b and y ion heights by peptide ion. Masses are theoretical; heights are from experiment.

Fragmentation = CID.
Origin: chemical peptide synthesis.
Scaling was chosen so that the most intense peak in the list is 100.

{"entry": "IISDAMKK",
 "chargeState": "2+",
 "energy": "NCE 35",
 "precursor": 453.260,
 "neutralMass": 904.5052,
 "ms2": [[147.113, 1.0, "y1"], [227.175, 17.0, "b2"], [314.207, 2.0, "b3"], [340.176, 3.0, "y6^2"], [396.718, 8.0, "y7^2"], [406.248, 1.0, "y3"], [429.234, 3.0, "b4"], [477.285, 6.0, "y4"], [592.312, 4.0, "y5"], [631.312, 2.0, "b6"], [679.344, 100.0, "y6"], [759.407, 1.0, "b7"], [792.428, 6.0, "y7"]]}

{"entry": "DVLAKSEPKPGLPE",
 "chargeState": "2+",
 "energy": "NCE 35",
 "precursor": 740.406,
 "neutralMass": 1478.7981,
 "ms2": [[215.103, 6.0, "b2"], [245.113, 42.0, "y2"], [328.187, 26.0, "b3"], [358.197, 3.0, "y3"], [399.224, 23.0, "b4"], [512.271, 58.0, "y5"], [527.319, 7.0, "b5"], [533.301, 2.0, "b10^2"], [541.298, 15.0, "y10^2"], [576.817, 20.0, "y11^2"], [614.351, 16.0, "b6"], [618.353, 13.0, "b12^2"], [633.359, 30.0, "y12^2"], [640.366, 5.0, "y6"], [666.880, 21.0, "b13^2"], [682.893, 33.0, "y13^2"], [743.393, 7.0, "b7"], [840.446, 3.0, "b8"], [866.462, 13.0, "y8"], [953.494, 100.0, "y9"], [968.541, 19.0, "b9"], [1065.594, 2.0, "b10"], [1081.589, 30.0, "y10"], [1122.615, 2.0, "b11"], [1152.626, 14.0, "y11"], [1235.699, 76.0, "b12"], [1265.710, 3.0, "y12"], [1332.752, 4.0, "b13"]]}

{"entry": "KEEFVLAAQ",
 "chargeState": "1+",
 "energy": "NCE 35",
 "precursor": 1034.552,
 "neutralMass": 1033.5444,
 "ms2": [[387.187, 1.0, "b3"], [534.256, 2.0, "b4"], [633.324, 14.0, "b5"], [648.372, 1.0, "y6"], [746.408, 29.0, "b6"], [817.445, 60.0, "b7"], [888.483, 100.0, "b8"], [906.457, 2.0, "y8"]]}

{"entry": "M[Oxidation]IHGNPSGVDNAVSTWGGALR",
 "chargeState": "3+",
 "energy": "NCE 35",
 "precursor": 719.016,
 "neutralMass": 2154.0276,
 "ms2": [[228.107, 1.1, "b4^2"], [285.129, 2.2, "b5^2"], [288.203, 10.1, "y2"], [359.240, 7.9, "y3"], [380.709, 3.4, "y7^2"], [398.186, 2.2, "b3"], [416.262, 28.1, "y4"], [424.225, 3.4, "y8^2"], [455.207, 6.7, "b4"], [473.283, 70.8, "y5"], [473.759, 20.2, "y9^2"], [509.277, 2.2, "y10^2"], [512.729, 3.4, "b10^2"], [566.299, 2.2, "y11^2"], [569.250, 13.5, "b5"], [605.269, 80.9, "b12^2"], [623.812, 7.9, "y12^2"], [654.804, 82.0, "b13^2"], [659.362, 41.6, "y6"], [666.303, 18.0, "b6"], [673.347, 9.0, "y13^2"], [698.320, 41.6, "b14^2"], [745.373, 2.2, "y15^2"], [748.844, 24.7, "b15^2"], [753.335, 6.7, "b7"], [760.410, 22.5, "y7"], [793.900, 3.4, "y16^2"], [810.356, 5.6, "b8"], [841.883, 58.4, "b16^2"], [847.442, 100.0, "y8"], [850.921, 5.6, "y17^2"], [870.394, 46.1, "b17^2"], [879.432, 3.4, "y18^2"], [898.905, 10.1, "b18^2"], [909.425, 10.1, "b9"], [934.423, 34.8, "b19^2"], [946.510, 40.5, "y9"], [947.961, 23.6, "y19^2"], [990.965, 34.8, "b20^2"], [1004.503, 3.4, "y20^2"], [1017.548, 4.5, "y10"], [1024.452, 5.6, "b10"], [1131.591, 2.2, "y11"], [1138.495, 2.2, "b11"], [1209.532, 5.6, "b12"], [1246.617, 1.1, "y12"], [1308.600, 3.4, "b13"]]}

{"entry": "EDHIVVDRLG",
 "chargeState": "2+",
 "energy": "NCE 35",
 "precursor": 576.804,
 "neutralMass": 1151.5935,
 "ms2": [[345.224, 13.0, "y3"], [382.136, 21.0, "b3"], [454.769, 49.0, "y8^2"], [460.251, 25.0, "y4"], [482.746, 11.0, "b8^2"], [495.220, 28.0, "b4"], [512.283, 11.0, "y9^2"], [539.288, 15.0, "b9^2"], [559.320, 62.0, "y5"], [594.288, 12.0, "b5"], [658.388, 100.0, "y6"], [693.357, 7.0, "b6"], [771.472, 28.0, "y7"], [808.384, 5.0, "b7"], [908.531, 1.0, "y8"], [964.485, 1.0, "b8"]]}

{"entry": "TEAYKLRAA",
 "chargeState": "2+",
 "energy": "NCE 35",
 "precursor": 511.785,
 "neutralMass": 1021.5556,
 "ms2": [[231.098, 43.0, "b2"], [279.690, 6.0, "y5^2"], [302.135, 33.0, "b3"], [317.193, 20.0, "y3"], [361.221, 9.0, "y6^2"], [396.740, 100.0, "y7^2"], [430.277, 50.0, "y4"], [431.743, 37.0, "b7^2"], [461.261, 15.0, "y8^2"], [465.198, 9.0, "b4"], [467.261, 25.0, "b8^2"], [558.372, 47.0, "y5"], [593.293, 2.0, "b5"], [706.377, 7.0, "b6"], [721.436, 40.0, "y6"], [792.473, 53.0, "y7"]]}

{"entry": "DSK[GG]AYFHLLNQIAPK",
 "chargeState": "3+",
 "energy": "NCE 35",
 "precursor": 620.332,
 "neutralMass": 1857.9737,
 "ms2": [[244.166, 23.8, "y2"], [315.203, 14.3, "y3"], [428.287, 9.5, "y4"], [445.204, 21.4, "b3"], [448.782, 4.8, "y8^2"], [482.220, 9.5, "b7^2"], [516.241, 16.7, "b4"], [517.311, 28.6, "y9^2"], [538.762, 14.3, "b8^2"], [556.345, 9.5, "y5"], [590.846, 31.0, "y10^2"], [595.304, 42.9, "b9^2"], [652.325, 4.8, "b10^2"], [670.388, 50.0, "y6"], [672.377, 38.1, "y11^2"], [679.305, 4.8, "b5"], [707.896, 100.0, "y12^2"], [716.354, 9.5, "b11^2"], [772.896, 7.1, "b12^2"], [783.472, 38.1, "y7"], [808.415, 33.3, "b13^2"], [826.373, 4.8, "b6"], [828.965, 21.4, "y13^2"], [856.941, 2.4, "b14^2"], [896.556, 19.1, "y8"], [963.432, 2.4, "b7"]]}

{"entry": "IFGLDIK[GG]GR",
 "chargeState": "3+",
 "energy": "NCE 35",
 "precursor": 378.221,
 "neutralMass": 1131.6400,
 "ms2": [[175.119, 2.0, "y1"], [232.140, 24.0, "y2"], [237.643, 8.0, "y3^2"], [261.160, 20.0, "b2"], [294.185, 23.0, "y4^2"], [318.181, 2.0, "b3"], [351.698, 11.0, "y5^2"], [408.240, 6.0, "y6^2"], [431.265, 2.0, "b4"], [436.751, 100.0, "y7^2"], [451.261, 2.0, "b7^2"], [474.278, 17.0, "y3"], [510.285, 52.0, "y8^2"], [546.292, 15.0, "b5"], [587.362, 4.0, "y4"], [659.376, 3.0, "b6"], [702.389, 6.0, "y5"]]}

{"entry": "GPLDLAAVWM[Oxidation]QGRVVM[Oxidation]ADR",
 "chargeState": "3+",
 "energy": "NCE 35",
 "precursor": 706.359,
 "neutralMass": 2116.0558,
 "ms2": [[268.166, 4.0, "b3"], [353.681, 7.0, "y6^2"], [383.193, 12.0, "b4"], [431.732, 2.0, "y7^2"], [460.243, 7.0, "y8^2"], [496.277, 19.0, "b5"], [508.218, 4.0, "y4"], [524.272, 6.0, "y9^2"], [567.314, 16.0, "b6"], [597.790, 16.0, "y10^2"], [607.287, 5.0, "y5"], [638.351, 11.0, "b7"], [690.829, 72.0, "y11^2"], [737.419, 16.0, "b8"], [740.363, 42.0, "y12^2"], [755.895, 4.0, "b14^2"], [775.882, 85.0, "y13^2"], [805.430, 4.0, "b15^2"], [811.401, 100.0, "y14^2"], [862.456, 1.0, "y7"], [867.943, 36.0, "y15^2"], [878.947, 1.0, "b16^2"], [914.466, 3.0, "b17^2"], [919.478, 2.0, "y8"], [923.499, 6.0, "b9"], [925.456, 58.0, "y16^2"], [971.979, 2.0, "b18^2"], [981.998, 19.0, "y17^2"], [1070.534, 1.0, "b10"]]}

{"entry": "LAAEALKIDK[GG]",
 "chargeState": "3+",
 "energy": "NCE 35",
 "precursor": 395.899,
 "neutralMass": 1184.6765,
 "ms2": [[185.128, 30.0, "b2"], [245.137, 1.0, "y3^2"], [256.166, 4.0, "b3"], [261.156, 15.0, "y1"], [309.184, 2.0, "y4^2"], [349.216, 2.0, "b7^2"], [365.727, 5.0, "y5^2"], [376.183, 10.0, "y2"], [385.208, 6.0, "b4"], [401.245, 4.0, "y6^2"], [456.245, 3.0, "b5"], [463.271, 14.0, "b9^2"], [465.766, 5.0, "y7^2"], [489.267, 6.0, "y3"], [501.285, 100.0, "y8^2"], [536.803, 82.0, "y9^2"], [569.329, 3.0, "b6"], [617.362, 7.0, "y4"], [697.424, 3.0, "b7"], [730.446, 5.0, "y5"], [801.483, 10.0, "y6"]]}

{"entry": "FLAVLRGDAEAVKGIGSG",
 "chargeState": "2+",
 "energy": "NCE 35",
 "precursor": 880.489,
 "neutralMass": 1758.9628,
 "ms2": [[332.197, 3.0, "b3"], [390.198, 3.0, "y5"], [431.265, 2.0, "b4"], [518.293, 23.0, "y6"], [536.793, 2.0, "b10^2"], [544.349, 1.0, "b5"], [572.311, 4.0, "b11^2"], [608.818, 2.0, "y13^2"], [617.362, 6.0, "y7"], [621.846, 3.0, "b12^2"], [665.360, 2.0, "y14^2"], [685.893, 3.0, "b13^2"], [688.399, 9.0, "y8"], [700.450, 17.0, "b6"], [714.404, 60.0, "b14^2"], [750.412, 6.0, "y16^2"], [757.472, 35.0, "b7"], [770.946, 42.0, "b15^2"], [799.457, 6.0, "b16^2"], [817.441, 3.0, "y9"], [842.973, 21.0, "b17^2"], [872.499, 18.0, "b8"], [888.479, 8.0, "y10"], [943.536, 10.0, "b9"], [1003.505, 2.0, "y11"], [1060.527, 7.0, "y12"], [1072.579, 29.0, "b10"], [1143.616, 35.0, "b11"], [1216.628, 3.0, "y13"], [1242.684, 100.0, "b12"], [1329.712, 3.0, "y14"], [1370.779, 31.0, "b13"], [1427.801, 1.0, "b14"], [1428.781, 2.0, "y15"], [1499.818, 1.0, "y16"]]}

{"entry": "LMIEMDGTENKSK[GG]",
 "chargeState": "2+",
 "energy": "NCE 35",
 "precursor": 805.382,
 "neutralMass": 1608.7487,
 "ms2": [[245.132, 14.0, "b2"], [261.156, 16.0, "y1"], [348.188, 30.0, "y2"], [358.216, 10.0, "b3"], [410.712, 3.0, "y6^2"], [476.283, 18.0, "y3"], [487.258, 21.0, "b4"], [496.736, 1.0, "y8^2"], [562.256, 8.0, "y9^2"], [590.326, 43.0, "y4"], [618.299, 14.0, "b5"], [626.777, 14.0, "y10^2"], [631.791, 2.0, "b11^2"], [675.307, 16.0, "b12^2"], [683.319, 72.0, "y11^2"], [719.368, 31.0, "y5"], [733.326, 34.0, "b6"], [748.840, 100.0, "y12^2"], [790.347, 4.0, "b7"], [820.416, 16.0, "y6"], [877.437, 97.0, "y7"], [891.395, 9.0, "b8"], [992.464, 78.0, "y8"], [1020.438, 11.0, "b9"], [1123.505, 60.0, "y9"], [1134.481, 8.0, "b10"], [1252.547, 40.0, "y10"], [1262.576, 20.0, "b11"], [1349.608, 33.0, "b12"], [1365.631, 14.0, "y11"]]}

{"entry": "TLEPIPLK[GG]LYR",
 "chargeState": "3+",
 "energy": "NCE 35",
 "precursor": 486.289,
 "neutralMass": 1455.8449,
 "ms2": [[175.119, 3.0, "y1"], [215.139, 23.0, "b2"], [226.137, 2.0, "y3^2"], [338.182, 9.0, "y2"], [344.182, 11.0, "b3"], [347.206, 6.0, "y4^2"], [441.234, 3.0, "b4"], [451.266, 11.0, "y3"], [452.274, 51.0, "y6^2"], [503.800, 2.0, "b8^2"], [508.816, 2.0, "y7^2"], [554.318, 12.0, "b5"], [557.343, 67.0, "y8^2"], [560.342, 2.0, "b9^2"], [621.864, 100.0, "y9^2"], [651.371, 2.0, "b6"], [678.406, 3.0, "y10^2"], [693.404, 6.0, "y4"], [764.455, 1.0, "b7"], [903.541, 7.0, "y6"]]}